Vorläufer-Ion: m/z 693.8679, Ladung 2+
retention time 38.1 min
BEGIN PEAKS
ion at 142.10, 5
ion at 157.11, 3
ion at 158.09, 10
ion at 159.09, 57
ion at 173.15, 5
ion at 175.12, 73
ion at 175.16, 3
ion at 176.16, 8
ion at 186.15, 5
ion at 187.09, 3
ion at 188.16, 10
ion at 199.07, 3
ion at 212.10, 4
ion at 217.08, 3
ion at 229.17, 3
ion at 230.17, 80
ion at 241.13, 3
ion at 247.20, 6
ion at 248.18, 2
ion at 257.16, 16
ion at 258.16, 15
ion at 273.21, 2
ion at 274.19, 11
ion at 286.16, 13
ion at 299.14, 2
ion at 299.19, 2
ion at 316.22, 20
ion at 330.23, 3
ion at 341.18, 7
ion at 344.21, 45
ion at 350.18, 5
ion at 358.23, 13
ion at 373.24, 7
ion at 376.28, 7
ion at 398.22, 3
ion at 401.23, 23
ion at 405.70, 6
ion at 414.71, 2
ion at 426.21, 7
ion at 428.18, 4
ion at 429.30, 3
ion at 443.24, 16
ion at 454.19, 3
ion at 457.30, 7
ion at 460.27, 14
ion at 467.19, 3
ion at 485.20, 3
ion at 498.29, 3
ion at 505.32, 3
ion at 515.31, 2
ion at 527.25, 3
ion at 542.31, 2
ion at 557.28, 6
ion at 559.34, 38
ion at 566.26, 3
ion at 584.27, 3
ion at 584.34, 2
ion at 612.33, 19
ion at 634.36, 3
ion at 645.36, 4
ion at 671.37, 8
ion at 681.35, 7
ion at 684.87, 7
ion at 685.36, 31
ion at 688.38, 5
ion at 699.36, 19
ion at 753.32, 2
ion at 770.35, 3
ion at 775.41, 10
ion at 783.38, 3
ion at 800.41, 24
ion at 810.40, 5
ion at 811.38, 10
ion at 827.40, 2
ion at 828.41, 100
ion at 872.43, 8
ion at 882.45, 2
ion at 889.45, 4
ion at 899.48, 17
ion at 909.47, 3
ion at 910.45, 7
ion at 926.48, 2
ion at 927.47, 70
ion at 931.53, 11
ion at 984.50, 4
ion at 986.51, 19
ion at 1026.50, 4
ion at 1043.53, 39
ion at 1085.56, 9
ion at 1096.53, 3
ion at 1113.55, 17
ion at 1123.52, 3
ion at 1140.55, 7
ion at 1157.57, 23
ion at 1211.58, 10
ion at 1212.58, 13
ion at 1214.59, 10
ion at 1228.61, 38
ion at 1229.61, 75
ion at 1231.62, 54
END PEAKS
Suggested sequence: [TMT6plex]-NGPNSEVWVR
Match confidence: 99%
Mods: a TMT 6/10/11-plex tag on the N-terminus
Formula: C58[13C]4H96N17[15N]O18
Calculated mass: 1385.7255 Da
Error: -3.0 ppm
Cleavages seen: 9 of 9
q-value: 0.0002
From protein: Unc-112-related protein (Fit1, Q9VZI3)
Position in protein: 480-489
Fragment ions: {"828.41": "b6+", "230.17": "whole tag", "175.12": "y1+", "927.47": "b7+", "159.09": "immonium W", "344.21": "b1+", "1043.53": "y9+", "559.34": "y4+", "685.36": "parent-NH3++", "800.41": "a6+", "401.23": "b2+", "316.22": "a1+", "612.33": "b4+", "986.51": "y8+", "699.36": "b5+", "1113.55": "b8+", "899.48": "a7+", "257.16": "y2-NH3+", "443.24": "y3-NH3+", "258.16": "int. VW-CO", "460.27": "y3+", "286.16": "int. VW", "274.19": "y2+", "811.38": "b6-NH3+", "158.09": "y1-NH3+", "775.41": "y6+", "1085.56": "a8+", "872.43": "y7-NH3+", "671.37": "a5+", "373.24": "a2+", "684.87": "parent-H2O++", "910.45": "b7-NH3+", "681.35": "b5-H2O+", "810.40": "b6-H2O+", "688.38": "y5+", "428.18": "int. PNSE", "889.45": "y7+", "1026.50": "y9-NH3+", "212.10": "int. PN", "527.25": "int. PNSEV", "199.07": "int. SE-H2O", "217.08": "int. SE", "909.47": "b7-H2O+", "498.29": "b3+", "1096.53": "b8-NH3+", "157.11": "y1-H2O+", "542.31": "y4-NH3+", "584.34": "a4+", "299.14": "int. PNS"}

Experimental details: Sample source (organism): Drosophila melanogaster. Sample details: run type: fraction series; strain: w1118; material: thorax (skeletal muscle), male; mixed conditions: age 1 week and 8 weeks; fraction: 11. The sample was digested using trypsin. Spectra were recorded on Orbitrap Fusion using HCD fragmentation.